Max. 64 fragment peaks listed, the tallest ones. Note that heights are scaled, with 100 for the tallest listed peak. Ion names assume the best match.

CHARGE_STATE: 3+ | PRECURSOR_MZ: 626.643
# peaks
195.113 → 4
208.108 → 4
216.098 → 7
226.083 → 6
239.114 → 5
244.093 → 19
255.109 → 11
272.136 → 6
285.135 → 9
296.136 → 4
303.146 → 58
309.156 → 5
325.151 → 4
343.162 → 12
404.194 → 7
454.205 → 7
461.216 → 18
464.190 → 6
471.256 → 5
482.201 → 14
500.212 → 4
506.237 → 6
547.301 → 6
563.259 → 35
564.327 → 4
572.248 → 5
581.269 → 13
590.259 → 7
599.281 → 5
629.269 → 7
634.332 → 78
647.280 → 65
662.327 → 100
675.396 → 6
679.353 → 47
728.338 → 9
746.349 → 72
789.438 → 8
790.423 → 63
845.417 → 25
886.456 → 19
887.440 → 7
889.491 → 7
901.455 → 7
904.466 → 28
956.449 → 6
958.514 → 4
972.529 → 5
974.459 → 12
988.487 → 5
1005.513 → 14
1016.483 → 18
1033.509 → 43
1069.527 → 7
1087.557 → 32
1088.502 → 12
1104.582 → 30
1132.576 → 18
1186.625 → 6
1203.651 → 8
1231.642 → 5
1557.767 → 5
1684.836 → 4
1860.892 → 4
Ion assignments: y2 303.15 | y3 404.19 | y4 461.22 | y5 590.26 | y6 647.28 | y7 746.35 | y8 845.42 | y9 974.46 | y10 1088.50 | b2 272.14 | b4 506.24 | b5 563.26 | b6 662.33 | b7 790.42 | b8 904.47 | b9 1033.51 | b10 1132.58 | b11 1231.64 | y2-H2O 285.14 | y5-H2O 572.25 | y6-H2O 629.27 | y7-H2O 728.34 | y9-H2O 956.45 | b2-NH3 255.11 | b8-H2O 886.46 | b8-NH3 887.44 | b9-NH3 1016.48 | b15-H2O 1557.77 | a6 634.33 | a9 1005.51 | a10 1104.58 | a11 1203.65 | int(NE-CO) 216.10 | int(NE-H2O) 226.08 | int(TH) 239.11 | int(NE) 244.09 | int(GTH) 296.14 | int(NEV-H2O) 325.15 | int(NEV) 343.16 | int(VKNE) 471.26
Top candidate: DRFSGVKNEVVGEGTHF (prob. 0.99)
Modifications: none
Molecular formula: C82H124N24O27
Monoisotopic mass: 1876.9068 Da
Matched intensity: 80%
Bond coverage: 13 of 16
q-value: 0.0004
Taxon: Caenorhabditis elegans
Observed mass: 1876.907 Da
Order taken from the database: D1-R2, F3-S4, H16-F17

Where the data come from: Source organism: Caenorhabditis elegans. Sample conditions: strain: syp-4::ha(ie29); gfp::cosa-1(meIs8); genotype: HA-tagged SYP-4, GFP-tagged COSA-1; material: meiotic nuclei from germline; time: young adult (48 hours after L1); medium: peptone-enriched nematode growth medium with E. coli OP50; treatment: bait: anti-HA antibody (SYP-4::HA); extract: anti-HA immunoprecipitation, in-gel digestion. Enzyme: chymotrypsin.